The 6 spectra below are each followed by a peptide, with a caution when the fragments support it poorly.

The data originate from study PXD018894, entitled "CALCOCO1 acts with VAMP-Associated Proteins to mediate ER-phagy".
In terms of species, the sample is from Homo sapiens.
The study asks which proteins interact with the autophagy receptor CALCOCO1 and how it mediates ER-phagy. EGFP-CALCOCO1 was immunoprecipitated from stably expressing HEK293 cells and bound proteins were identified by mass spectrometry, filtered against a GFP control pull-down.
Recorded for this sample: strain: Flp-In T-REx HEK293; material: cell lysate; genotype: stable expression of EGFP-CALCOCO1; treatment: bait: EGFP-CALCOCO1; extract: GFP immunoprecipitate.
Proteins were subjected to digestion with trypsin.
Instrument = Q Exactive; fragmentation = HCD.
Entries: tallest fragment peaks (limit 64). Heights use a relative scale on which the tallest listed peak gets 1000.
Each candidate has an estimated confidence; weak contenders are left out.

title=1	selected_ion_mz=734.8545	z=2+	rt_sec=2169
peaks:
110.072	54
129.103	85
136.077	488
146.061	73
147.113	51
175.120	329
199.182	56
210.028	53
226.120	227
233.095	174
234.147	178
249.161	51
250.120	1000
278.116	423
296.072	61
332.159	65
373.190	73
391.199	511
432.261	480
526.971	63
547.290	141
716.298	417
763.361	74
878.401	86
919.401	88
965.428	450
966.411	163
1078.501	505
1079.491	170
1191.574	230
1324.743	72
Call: NYLLSS(+27.99)SEDGTVR
Estimated confidence: favoured
Could also be: NYLLS(+27.99)SSEDGTVR - outside chance; NYLLSSS(+27.99)EDGTVR - outside chance
The fragments leave the site open.
Interpreted peaks under the best match: {"175.12": "y1", "432.26": "y4", "547.29": "y5", "763.36": "y7", "878.40": "y8", "965.43": "y9", "1078.50": "y10", "1191.57": "y11", "278.12": "b2", "391.20": "b3", "373.19": "b3-H2O", "250.12": "a2", "136.08": "imm. Y"}

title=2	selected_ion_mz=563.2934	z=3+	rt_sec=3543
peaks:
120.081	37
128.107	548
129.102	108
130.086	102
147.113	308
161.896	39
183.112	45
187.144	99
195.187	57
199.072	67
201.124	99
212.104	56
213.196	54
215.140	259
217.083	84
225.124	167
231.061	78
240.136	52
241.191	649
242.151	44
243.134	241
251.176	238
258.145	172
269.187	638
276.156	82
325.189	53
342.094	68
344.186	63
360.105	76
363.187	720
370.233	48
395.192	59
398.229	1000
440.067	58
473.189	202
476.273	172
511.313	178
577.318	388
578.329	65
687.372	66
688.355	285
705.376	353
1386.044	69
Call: (+42.01)-ILELEDDIQTISEK
Estimated confidence: probable
Interpreted peaks: {"147.11": "y1", "276.16": "y2", "363.19": "y3", "476.27": "y4", "577.32": "y5", "705.38": "y6", "269.19": "b2", "398.23": "b3", "511.31": "b4", "129.10": "y1-H2O", "130.09": "y1-NH3", "258.15": "y2-H2O", "687.37": "y6-H2O", "688.36": "y6-NH3", "344.19": "y6-H2O++", "251.18": "b2-H2O", "128.11": "a1", "241.19": "a2", "370.23": "a3", "183.11": "internal IS-H2O", "187.14": "internal TI-CO", "199.07": "internal SE-H2O", "201.12": "internal IS", "215.14": "internal TI", "217.08": "internal SE", "225.12": "internal LE-H2O", "231.06": "internal DD", "242.15": "internal IQ", "243.13": "internal LE", "342.09": "internal EDD-H2O", "360.11": "internal EDD", "473.19": "internal LEDD"}

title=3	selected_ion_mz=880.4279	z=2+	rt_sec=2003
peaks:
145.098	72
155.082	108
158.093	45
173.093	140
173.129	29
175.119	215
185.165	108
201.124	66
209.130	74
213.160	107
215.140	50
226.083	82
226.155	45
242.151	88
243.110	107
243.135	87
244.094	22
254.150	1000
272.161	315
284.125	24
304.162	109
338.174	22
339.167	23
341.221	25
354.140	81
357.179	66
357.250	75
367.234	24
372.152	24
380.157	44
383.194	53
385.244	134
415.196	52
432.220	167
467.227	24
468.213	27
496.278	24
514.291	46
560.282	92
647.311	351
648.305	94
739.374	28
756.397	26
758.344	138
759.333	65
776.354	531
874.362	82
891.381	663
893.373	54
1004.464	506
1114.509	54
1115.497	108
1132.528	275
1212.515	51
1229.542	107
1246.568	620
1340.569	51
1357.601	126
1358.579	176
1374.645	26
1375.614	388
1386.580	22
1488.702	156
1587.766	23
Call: ATVLQ(+0.98)NQLDESQQER
Estimated confidence: secure
Interpreted peaks: {"175.12": "y1", "304.16": "y2", "432.22": "y3", "560.28": "y4", "647.31": "y5", "776.35": "y6", "891.38": "y7", "1004.46": "y8", "1132.53": "y9", "1246.57": "y10", "1375.61": "y11", "1488.70": "y12", "1587.77": "y13", "173.09": "b2", "272.16": "b3", "385.24": "b4", "514.29": "b5", "756.40": "b7", "158.09": "y1-NH3", "415.20": "y3-NH3", "758.34": "y6-H2O", "759.33": "y6-NH3", "874.36": "y7-NH3", "1114.51": "y9-H2O", "1115.50": "y9-NH3", "1229.54": "y10-NH3", "1357.60": "y11-H2O", "1358.58": "y11-NH3", "155.08": "b2-H2O", "254.15": "b3-H2O", "367.23": "b4-H2O", "496.28": "b5-H2O", "145.10": "a2", "357.25": "a4", "173.13": "internal TV-CO", "185.17": "internal VL-CO", "201.12": "internal TV", "213.16": "internal VL", "215.14": "internal LQ(+0.98)-CO", "242.15": "internal QL", "243.11": "internal NQ", "243.14": "internal LQ(+0.98)", "244.09": "internal Q(+0.98)N", "357.18": "internal LQ(+0.98)N", "372.15": "internal Q(+0.98)NQ"}

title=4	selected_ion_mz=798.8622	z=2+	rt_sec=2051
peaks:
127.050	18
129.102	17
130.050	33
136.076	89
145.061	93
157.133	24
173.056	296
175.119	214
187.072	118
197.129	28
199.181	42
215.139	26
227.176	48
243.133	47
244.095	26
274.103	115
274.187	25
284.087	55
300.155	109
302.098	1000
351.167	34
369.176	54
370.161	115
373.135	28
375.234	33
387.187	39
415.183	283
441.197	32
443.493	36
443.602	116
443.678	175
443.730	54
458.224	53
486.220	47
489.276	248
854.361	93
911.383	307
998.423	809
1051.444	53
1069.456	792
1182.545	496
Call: DGEILASGSM(+31.99)DNTVR
Estimated confidence: probable
Interpreted peaks: {"175.12": "y1", "274.19": "y2", "375.23": "y3", "489.28": "y4", "854.36": "y7", "911.38": "y8", "998.42": "y9", "1069.46": "y10", "1182.55": "y11", "173.06": "b2", "302.10": "b3", "415.18": "b4", "1051.44": "y10-H2O", "284.09": "b3-H2O", "145.06": "a2", "274.10": "a3", "387.19": "a4", "187.07": "internal GE", "199.18": "internal IL-CO", "215.14": "internal EI-CO", "227.18": "internal IL", "243.13": "internal EI", "300.16": "internal GEI"}

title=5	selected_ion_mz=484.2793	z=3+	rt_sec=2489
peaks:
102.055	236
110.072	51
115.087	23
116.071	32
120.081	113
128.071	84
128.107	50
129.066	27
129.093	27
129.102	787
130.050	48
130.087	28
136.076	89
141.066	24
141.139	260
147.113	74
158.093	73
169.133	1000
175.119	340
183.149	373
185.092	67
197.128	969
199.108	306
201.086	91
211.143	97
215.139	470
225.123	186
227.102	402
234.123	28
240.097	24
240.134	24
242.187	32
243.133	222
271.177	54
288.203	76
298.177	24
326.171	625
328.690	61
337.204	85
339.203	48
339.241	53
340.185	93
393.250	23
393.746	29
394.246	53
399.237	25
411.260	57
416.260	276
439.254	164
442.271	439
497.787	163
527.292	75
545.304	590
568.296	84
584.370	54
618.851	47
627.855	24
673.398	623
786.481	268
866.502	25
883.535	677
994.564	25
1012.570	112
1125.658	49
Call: (+26.02)-VAELEPLKEQLR
Estimated confidence: probable
Interpreted peaks: {"175.12": "y1", "288.20": "y2", "416.26": "y3", "545.30": "y4", "673.40": "y5", "337.20": "y5++", "786.48": "y6", "393.75": "y6++", "883.54": "y7", "442.27": "y7++", "1012.57": "y8", "1125.66": "y9", "627.86": "y10++", "197.13": "b2", "326.17": "b3", "439.25": "b4", "568.30": "b5", "158.09": "y1-NH3", "271.18": "y2-NH3", "399.24": "y3-NH3", "527.29": "y4-H2O", "328.69": "y5-NH3++", "866.50": "y7-NH3", "994.56": "y8-H2O", "497.79": "y8-H2O++", "618.85": "y10-H2O++", "169.13": "a2", "298.18": "a3", "411.26": "a4", "183.15": "internal PL-CO", "199.11": "internal EP-CO", "201.09": "internal AE", "211.14": "internal PL", "215.14": "internal EL-CO", "225.12": "internal EL-H2O", "227.10": "internal EP", "242.19": "internal LK", "243.13": "internal EL", "339.24": "internal PLK", "340.19": "internal LEP", "102.06": "imm. E"}

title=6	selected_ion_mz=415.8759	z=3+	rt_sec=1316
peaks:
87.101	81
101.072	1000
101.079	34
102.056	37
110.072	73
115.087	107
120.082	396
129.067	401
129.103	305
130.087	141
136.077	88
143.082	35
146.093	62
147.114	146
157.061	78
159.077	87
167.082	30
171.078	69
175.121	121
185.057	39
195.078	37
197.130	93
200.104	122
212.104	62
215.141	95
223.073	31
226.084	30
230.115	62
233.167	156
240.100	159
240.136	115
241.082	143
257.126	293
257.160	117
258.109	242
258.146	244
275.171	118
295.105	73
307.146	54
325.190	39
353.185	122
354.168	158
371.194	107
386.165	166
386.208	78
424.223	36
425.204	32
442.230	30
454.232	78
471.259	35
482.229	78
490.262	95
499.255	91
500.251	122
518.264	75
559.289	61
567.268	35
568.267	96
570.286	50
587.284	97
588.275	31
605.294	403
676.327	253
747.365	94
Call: GAQELAASS(+27.99)QQK
Estimated confidence: uncertain
Could also be: GAQELAAS(+27.99)SQQK - uncertain
The fragments leave the site open.
Interpreted peaks under the best match: {"147.11": "y1", "275.17": "y2", "518.26": "y4", "605.29": "y5", "676.33": "y6", "747.37": "y7", "559.29": "y10++", "129.07": "b2", "257.13": "b3", "386.17": "b4", "499.26": "b5", "570.29": "b6", "129.10": "y1-H2O", "130.09": "y1-NH3", "257.16": "y2-H2O", "258.15": "y2-NH3", "386.21": "y3-NH3", "500.25": "y4-H2O", "587.28": "y5-H2O", "588.28": "y5-NH3", "240.10": "b3-NH3", "482.23": "b5-NH3", "101.07": "a2", "471.26": "a5", "115.09": "internal AA-CO", "143.08": "internal AA", "159.08": "internal AS", "200.10": "internal AQ", "212.10": "internal AAS-H2O", "230.12": "internal AAS", "258.11": "internal QE", "353.19": "internal QEL-H2O", "371.19": "internal QEL", "442.23": "internal AQEL", "102.06": "imm. E"}